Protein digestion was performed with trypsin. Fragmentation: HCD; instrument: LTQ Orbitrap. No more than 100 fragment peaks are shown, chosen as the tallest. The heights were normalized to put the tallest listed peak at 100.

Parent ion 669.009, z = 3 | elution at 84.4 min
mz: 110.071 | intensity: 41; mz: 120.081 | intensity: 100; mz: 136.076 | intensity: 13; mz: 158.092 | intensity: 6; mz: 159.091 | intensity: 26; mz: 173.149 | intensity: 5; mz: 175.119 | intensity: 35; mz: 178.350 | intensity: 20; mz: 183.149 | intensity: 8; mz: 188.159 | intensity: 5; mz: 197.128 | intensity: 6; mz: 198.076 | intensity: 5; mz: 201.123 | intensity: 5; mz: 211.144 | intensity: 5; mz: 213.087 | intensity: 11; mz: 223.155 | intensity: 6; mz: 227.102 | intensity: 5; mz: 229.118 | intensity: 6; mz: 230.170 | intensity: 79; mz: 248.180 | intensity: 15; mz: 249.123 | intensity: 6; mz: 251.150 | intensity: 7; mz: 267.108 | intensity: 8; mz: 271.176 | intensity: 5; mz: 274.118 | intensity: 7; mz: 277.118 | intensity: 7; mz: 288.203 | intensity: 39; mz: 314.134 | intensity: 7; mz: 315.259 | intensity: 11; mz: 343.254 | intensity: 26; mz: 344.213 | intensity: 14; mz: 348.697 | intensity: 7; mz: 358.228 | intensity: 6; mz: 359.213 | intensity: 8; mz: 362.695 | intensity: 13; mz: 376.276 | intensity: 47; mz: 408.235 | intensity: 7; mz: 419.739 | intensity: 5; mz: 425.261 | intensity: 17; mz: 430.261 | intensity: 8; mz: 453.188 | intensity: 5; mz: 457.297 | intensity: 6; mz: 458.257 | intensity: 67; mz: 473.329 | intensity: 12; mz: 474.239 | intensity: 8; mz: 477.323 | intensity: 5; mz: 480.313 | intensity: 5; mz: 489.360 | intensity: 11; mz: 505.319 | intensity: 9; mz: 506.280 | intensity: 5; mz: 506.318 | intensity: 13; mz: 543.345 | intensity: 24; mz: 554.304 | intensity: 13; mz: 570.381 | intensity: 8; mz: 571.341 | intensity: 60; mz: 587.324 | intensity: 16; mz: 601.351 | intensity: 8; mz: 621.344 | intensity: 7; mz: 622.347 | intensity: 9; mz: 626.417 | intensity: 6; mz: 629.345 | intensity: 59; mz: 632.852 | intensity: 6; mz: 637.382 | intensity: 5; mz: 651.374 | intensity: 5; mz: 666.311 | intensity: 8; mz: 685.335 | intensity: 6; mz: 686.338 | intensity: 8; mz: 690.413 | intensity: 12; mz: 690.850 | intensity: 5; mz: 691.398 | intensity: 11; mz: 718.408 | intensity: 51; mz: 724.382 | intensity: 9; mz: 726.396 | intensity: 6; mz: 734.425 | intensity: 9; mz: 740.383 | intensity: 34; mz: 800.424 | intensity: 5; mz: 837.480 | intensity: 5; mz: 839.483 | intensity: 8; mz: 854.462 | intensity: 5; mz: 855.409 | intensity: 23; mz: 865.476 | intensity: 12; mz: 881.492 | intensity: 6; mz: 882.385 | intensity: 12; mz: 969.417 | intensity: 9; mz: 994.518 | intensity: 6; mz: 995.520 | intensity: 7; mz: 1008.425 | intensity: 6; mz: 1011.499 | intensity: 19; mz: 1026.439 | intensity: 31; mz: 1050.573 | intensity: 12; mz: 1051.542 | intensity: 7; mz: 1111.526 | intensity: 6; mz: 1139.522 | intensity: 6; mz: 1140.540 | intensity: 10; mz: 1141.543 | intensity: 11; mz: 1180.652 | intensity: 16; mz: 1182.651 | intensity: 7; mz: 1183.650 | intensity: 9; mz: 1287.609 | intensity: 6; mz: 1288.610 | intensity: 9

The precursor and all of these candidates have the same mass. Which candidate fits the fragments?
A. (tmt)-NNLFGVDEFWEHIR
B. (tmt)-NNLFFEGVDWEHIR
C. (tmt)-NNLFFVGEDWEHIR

(tmt)-NNLFFEGVDWEHIR (B).

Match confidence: very strong
Assigned peaks: 110.071 = immonium H, 120.081 = immonium F, 158.092 = y1-NH3, 159.091 = immonium W, 175.119 = y1, 223.155 = internal HI-CO, 230.170 = tag ion, 249.123 = internal FE-CO, 251.150 = internal HI, 267.108 = internal EH, 271.176 = y2-NH3, 277.118 = internal FE, 288.203 = y2, 344.213 = b1, 408.235 = y3-NH3, 425.261 = y3, 430.261 = a2, 453.188 = internal WEH, 458.257 = b2, 543.345 = a3, 554.304 = y4, 571.341 = b3, 690.413 = a4, 718.408 = b4, 740.383 = y5, 837.480 = a5, 855.409 = y6, 865.476 = b5, 994.518 = b6, 995.520 = b6 M+1, 1011.499 = y8, 1051.542 = b7, 1140.540 = y9, 1141.543 = y9 M+1, 1287.609 = y10, 1288.610 = y10 M+1